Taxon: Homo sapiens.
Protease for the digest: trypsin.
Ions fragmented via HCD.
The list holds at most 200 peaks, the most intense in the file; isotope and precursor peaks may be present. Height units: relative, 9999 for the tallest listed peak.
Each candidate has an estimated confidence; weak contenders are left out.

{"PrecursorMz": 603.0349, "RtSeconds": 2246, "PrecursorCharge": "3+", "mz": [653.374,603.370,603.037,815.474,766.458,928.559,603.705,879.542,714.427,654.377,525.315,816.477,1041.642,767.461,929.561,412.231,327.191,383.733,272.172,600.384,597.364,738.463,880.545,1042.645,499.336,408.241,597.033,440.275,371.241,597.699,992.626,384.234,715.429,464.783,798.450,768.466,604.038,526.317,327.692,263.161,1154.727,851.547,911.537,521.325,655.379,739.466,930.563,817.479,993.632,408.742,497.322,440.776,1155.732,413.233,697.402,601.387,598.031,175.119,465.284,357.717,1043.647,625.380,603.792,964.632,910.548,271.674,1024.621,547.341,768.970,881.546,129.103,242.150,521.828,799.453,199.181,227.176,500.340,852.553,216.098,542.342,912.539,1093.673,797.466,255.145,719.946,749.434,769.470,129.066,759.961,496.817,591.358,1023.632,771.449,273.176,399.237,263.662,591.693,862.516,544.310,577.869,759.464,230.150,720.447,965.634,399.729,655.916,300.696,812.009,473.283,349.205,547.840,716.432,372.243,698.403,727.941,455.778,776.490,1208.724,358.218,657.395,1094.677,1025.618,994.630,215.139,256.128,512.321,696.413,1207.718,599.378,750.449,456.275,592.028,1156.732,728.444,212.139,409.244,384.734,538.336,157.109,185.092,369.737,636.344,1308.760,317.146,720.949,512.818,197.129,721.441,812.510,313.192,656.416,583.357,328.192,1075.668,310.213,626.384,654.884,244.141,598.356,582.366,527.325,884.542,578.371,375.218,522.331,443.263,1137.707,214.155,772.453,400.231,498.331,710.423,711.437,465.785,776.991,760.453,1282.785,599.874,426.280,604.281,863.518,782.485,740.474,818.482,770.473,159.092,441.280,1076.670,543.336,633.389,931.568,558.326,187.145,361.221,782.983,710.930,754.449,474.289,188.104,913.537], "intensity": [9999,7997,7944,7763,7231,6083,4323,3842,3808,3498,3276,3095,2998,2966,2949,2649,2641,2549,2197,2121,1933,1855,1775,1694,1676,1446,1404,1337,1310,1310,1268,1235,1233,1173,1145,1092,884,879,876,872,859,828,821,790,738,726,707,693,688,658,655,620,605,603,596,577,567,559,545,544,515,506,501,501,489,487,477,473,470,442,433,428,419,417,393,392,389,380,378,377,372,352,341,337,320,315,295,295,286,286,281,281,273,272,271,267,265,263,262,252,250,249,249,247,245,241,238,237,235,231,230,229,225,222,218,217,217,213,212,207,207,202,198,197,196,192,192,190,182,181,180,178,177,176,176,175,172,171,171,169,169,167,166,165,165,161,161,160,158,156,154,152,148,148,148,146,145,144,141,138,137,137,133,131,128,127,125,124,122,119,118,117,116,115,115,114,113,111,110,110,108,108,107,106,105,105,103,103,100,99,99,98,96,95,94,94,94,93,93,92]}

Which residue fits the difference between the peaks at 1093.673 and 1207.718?
It works out to 114.045, which fits asparagine (N) (residue mass 114.043).

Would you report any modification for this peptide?
No.

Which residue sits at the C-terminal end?
R, arginine.

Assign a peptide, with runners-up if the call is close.
1. RSPALQILLTNTKVPR	99%

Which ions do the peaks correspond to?
157.109 = y1-H2O, 175.119 = y1, 185.092 = int SP, 187.145 = int LT-CO, 188.104 = int TN-CO, 197.129 = int VP, 199.181 = int IL-CO, 212.139 = int TK-H2O, 214.155 = int LQ-CO, 215.139 = int LT, 216.098 = int TN, 227.176 = int IL, 230.150 = int TK, 242.150 = int LQ, 244.141 = b2, 255.145 = y2-NH3, 256.128 = int SPA, 263.161 = b5 2+, 263.662 = b5 2+ M+1, 272.172 = y2, 273.176 = y2 M+1, 300.696 = y5 2+, 317.146 = int TNT, 327.191 = b6 2+, 327.692 = b6 2+ M+1, 328.192 = b6 2+ M+2, 349.205 = y6-NH3 2+, 357.717 = y6 2+, 358.218 = y6 2+ M+1, 371.241 = y3, 372.243 = y3 M+1, 375.218 = b7-NH3 2+, 383.733 = b7 2+, 384.234 = a4, 399.237 = y7-H2O 2+, 399.729 = y7-NH3 2+, 400.231 = y7-NH3 2+ M+1, 408.241 = y7 2+, 408.742 = y7 2+ M+1, 409.244 = y7 2+ M+2, 412.231 = b4, 413.233 = b4 M+1, 440.275 = b8 2+, 440.776 = b8 2+ M+1, 441.280 = b8 2+ M+2, 443.263 = int NTKV, 455.778 = y8-H2O 2+, 456.275 = y8-H2O 2+ M+1, 464.783 = y8 2+, 465.284 = y8 2+ M+1, 465.785 = y8 2+ M+2, 496.817 = b9 2+, 497.322 = a5, 499.336 = y4, 500.340 = y4 M+1, 512.321 = y9-H2O 2+, 512.818 = y9-H2O 2+ M+1, 521.325 = y9 2+, 521.828 = y9 2+ M+1, 522.331 = y9 2+ M+2, 525.315 = b5, 526.317 = b5 M+1, 527.325 = b5 M+2, 538.336 = b10-H2O 2+, 547.341 = b10 2+, 547.840 = b10 2+ M+1, 577.869 = y10 2+, 578.371 = y10 2+ M+1, 583.357 = y5-NH3, 597.033 = precursor-H2O 3+, 597.364 = precursor-NH3 3+, 597.699 = precursor-NH3 3+ M+1, 598.031 = precursor-NH3 3+ M+2, 600.384 = y5, 601.387 = y5 M+1, 603.037 = precursor 3+, 603.370 = precursor 3+ M+1, 603.705 = precursor 3+ M+2, 604.038 = precursor 3+ M+3, 625.380 = a6, 626.384 = a6 M+1, 633.389 = y11-NH3 2+, 636.344 = b6-NH3, 653.374 = b6, 654.377 = b6 M+1, 655.379 = b6 M+2, 696.413 = y6-H2O, 697.402 = y6-NH3, 698.403 = y6-NH3 M+1, 710.423 = b13-NH3 2+, 710.930 = b13-NH3 2+ M+1, 711.437 = b13-NH3 2+ M+2, 714.427 = y6, 715.429 = y6 M+1, 716.432 = y6 M+2, 738.463 = a7, 739.466 = a7 M+1, 740.474 = a7 M+2, 749.434 = b7-NH3, 759.464 = b14-H2O 2+, 759.961 = b14-NH3 2+, 766.458 = b7, 767.461 = b7 M+1, 768.466 = b7 M+2, 769.470 = b7 M+3, 782.485 = y14 2+, 782.983 = y14 2+ M+1, 797.466 = y7-H2O, 798.450 = y7-NH3, 799.453 = y7-NH3 M+1, 815.474 = y7, 816.477 = y7 M+1, 817.479 = y7 M+2, 818.482 = y7 M+3, 851.547 = a8, 852.553 = a8 M+1, 862.516 = b8-NH3, 863.518 = b8-NH3 M+1, 879.542 = b8, 880.545 = b8 M+1, 881.546 = b8 M+2, 910.548 = y8-H2O, 911.537 = y8-NH3, 912.539 = y8-NH3 M+1, 913.537 = y8-NH3 M+2, 928.559 = y8, 929.561 = y8 M+1, 930.563 = y8 M+2, 931.568 = y8 M+3, 964.632 = a9, 965.634 = a9 M+1, 992.626 = b9, 993.632 = b9 M+1, 994.630 = b9 M+2, 1023.632 = y9-H2O, 1024.621 = y9-NH3, 1025.618 = y9-NH3 M+1, 1041.642 = y9, 1042.645 = y9 M+1, 1043.647 = y9 M+2, 1075.668 = b10-H2O, 1076.670 = b10-H2O M+1, 1093.673 = b10, 1094.677 = b10 M+1, 1137.707 = y10-NH3, 1154.727 = y10, 1155.732 = y10 M+1, 1156.732 = y10 M+2, 1207.718 = b11, 1208.724 = b11 M+1, 1282.785 = y11, 1308.760 = b12

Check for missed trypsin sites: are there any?
Missed cleavages: 2; C-terminal to R1 and K13.